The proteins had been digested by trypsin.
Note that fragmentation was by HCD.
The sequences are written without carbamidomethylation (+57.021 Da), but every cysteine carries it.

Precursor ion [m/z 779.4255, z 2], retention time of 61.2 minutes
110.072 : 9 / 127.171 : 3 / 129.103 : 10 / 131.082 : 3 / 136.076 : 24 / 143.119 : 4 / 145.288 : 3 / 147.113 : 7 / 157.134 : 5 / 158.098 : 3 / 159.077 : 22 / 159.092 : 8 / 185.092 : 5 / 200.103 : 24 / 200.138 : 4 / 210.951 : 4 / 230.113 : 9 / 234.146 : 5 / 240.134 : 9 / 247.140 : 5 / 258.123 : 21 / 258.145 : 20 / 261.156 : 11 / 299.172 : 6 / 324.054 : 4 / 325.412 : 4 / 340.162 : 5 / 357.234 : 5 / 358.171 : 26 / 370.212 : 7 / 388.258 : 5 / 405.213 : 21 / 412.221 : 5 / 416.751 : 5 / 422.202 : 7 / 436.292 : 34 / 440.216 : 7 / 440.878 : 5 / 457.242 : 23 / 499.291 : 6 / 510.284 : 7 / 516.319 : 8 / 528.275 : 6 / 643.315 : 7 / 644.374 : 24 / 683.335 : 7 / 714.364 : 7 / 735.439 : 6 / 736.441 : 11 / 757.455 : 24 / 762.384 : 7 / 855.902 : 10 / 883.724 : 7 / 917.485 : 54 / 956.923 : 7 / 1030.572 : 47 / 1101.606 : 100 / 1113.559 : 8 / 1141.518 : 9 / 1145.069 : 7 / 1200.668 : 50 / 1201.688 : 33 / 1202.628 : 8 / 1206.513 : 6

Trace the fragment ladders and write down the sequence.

The neutral mass of the precursor (m/z 779.4255, 2+) is 1556.836 Da.

y fragments, read from the C-terminus, starting with one water and one proton (19.018):
y1 147.113: +128.095 = K
y3 388.258: +241.145 = maybe L/I + Q; order not shown
y4 516.319: +128.061 = Q
y5 644.374: +128.055 = Q
y6 757.455: +113.081 = L/I
y7 917.485: +160.030 = C(+57.02)
y8 1030.572: +113.087 = L/I
y9 1101.606: +71.034 = A
y10 1200.668: +99.062 = V
Whole peptide (MH+) minus the last y ion: 357.18 = an unread stretch

The b series goes from the N-terminus, and its starting value is a proton (1.007):
b2 159.077: +158.070 = maybe A + S, or G + T; order not shown
b3 230.113: +71.036 = A
b4 358.171: +128.058 = Q
b5 457.242: +99.071 = V
b6 528.275: +71.033 = A

That gives [158.070 Da]AQVALCLQQ[241.145 Da]K; these steps do not settle the rest. L is written for L/I.

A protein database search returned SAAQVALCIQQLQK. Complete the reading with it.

158.070 = SA (calculated 158.069)
241.145 = LQ (calculated 241.143)
The whole peptide comes to 1556.834 Da, against 1556.836 measured.

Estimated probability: 0.99
What each peak is:
mz,ion
129.10,y1-18
131.08,a2
147.11,y1
159.08,b2
200.10,int AQ
230.11,b3
258.15,y2-17
299.17,int AQV
340.16,b4-18
358.17,b4
388.26,y3
440.22,b5-17
457.24,b5
499.29,y4-17
516.32,y4
528.28,b6
644.37,y5
757.46,y6
917.49,y7
1030.57,y8
1101.61,y9
1200.67,y10